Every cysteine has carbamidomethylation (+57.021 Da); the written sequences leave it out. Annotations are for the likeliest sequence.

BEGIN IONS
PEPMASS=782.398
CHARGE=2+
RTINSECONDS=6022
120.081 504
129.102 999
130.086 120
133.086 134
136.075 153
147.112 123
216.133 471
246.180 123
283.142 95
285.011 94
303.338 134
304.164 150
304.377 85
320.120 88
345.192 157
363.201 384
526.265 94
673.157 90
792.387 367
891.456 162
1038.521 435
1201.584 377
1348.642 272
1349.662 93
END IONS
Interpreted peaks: {"immonium F": 120.081, "y1-18": 129.102, "y1-17": 130.086, "immonium Y": 136.075, "y1": 147.112, "b2": 216.133, "y2": 246.180, "int FVG": 304.164, "b3-18": 345.192, "b3": 363.201, "b4": 526.265, "y7": 792.387, "y8": 891.456, "y9": 1038.521, "y10": 1201.584, "y11": 1348.642}
Possible peptides:
- SKFYFVGCLTDVK	99%
PTMs: only the fixed ones | Formula: C73H110N16O20S | Monoisotopic mass: 1562.7803 Da | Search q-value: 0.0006 | Protein match: Contactin-associated protein-like 2 (Cntnap2, A0A2B4SVV2) | Location: 170-182 | Protein's organism: Stylophora pistillata | Measured neutral mass: 1562.781 Da

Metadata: The sample was sourced from Stylophora pistillata. Bleached skeletal powder cross-linked with BS3 (5 or 10 mM), decalcified in 0.5 M EDTA into soluble and insoluble fractions, SDS-PAGE stacked, in-gel trypsin digestion; C18 reversed-phase LC-MS/MS on Q Exactive HF, cross-link search. Recorded for this sample: material: skeleton (cleaned skeletal powder); treatment: BS3 cross-linking; extract: EDTA-soluble skeletal organic matrix. The sample was digested using trypsin. Note that the instrument was Q Exactive HF.